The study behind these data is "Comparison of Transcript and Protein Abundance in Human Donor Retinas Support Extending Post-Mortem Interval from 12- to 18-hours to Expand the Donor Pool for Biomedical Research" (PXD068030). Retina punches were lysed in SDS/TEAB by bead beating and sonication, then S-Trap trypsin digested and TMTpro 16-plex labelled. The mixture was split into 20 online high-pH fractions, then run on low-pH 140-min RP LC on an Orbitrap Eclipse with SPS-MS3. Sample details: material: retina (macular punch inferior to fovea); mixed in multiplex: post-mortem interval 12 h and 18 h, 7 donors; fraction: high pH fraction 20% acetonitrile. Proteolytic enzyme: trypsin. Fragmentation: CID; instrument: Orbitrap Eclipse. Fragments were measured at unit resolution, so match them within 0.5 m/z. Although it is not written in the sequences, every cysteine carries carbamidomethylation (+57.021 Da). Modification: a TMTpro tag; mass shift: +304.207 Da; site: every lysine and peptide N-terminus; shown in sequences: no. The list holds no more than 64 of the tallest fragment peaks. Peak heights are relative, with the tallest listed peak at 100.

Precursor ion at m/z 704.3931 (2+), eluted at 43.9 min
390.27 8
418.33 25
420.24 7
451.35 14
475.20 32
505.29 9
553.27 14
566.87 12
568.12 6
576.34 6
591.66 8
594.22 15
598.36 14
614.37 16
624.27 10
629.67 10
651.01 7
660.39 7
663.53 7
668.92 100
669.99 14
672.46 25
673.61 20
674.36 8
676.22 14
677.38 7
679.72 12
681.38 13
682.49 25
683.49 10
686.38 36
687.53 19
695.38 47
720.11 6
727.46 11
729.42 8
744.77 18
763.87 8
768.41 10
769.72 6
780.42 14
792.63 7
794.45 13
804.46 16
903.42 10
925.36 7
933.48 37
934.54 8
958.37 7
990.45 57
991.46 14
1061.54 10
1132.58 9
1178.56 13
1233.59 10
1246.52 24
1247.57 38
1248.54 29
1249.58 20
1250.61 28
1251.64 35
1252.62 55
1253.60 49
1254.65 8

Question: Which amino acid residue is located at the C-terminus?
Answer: Arginine (R).

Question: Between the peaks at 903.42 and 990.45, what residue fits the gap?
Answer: The separation is 87.03, consistent with serine (S) at residue mass 87.03.

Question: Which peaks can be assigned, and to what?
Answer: [(390.27, "a1"), (418.33, "b1"), (475.20, "y4"), (505.29, "b2"), (576.34, "b3"), (695.38, "p-H2O++"), (804.46, "b5"), (903.42, "y8"), (933.48, "b6"), (934.54, "b6 iso1"), (990.45, "y9"), (991.46, "y9 iso1"), (1061.54, "b7"), (1132.58, "b8"), (1233.59, "b9")]

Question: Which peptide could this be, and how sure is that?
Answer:
1) LSAEVEQATR: 99%

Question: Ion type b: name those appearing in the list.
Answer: b1, b2, b3, b5, b6, b7, b8 and b9.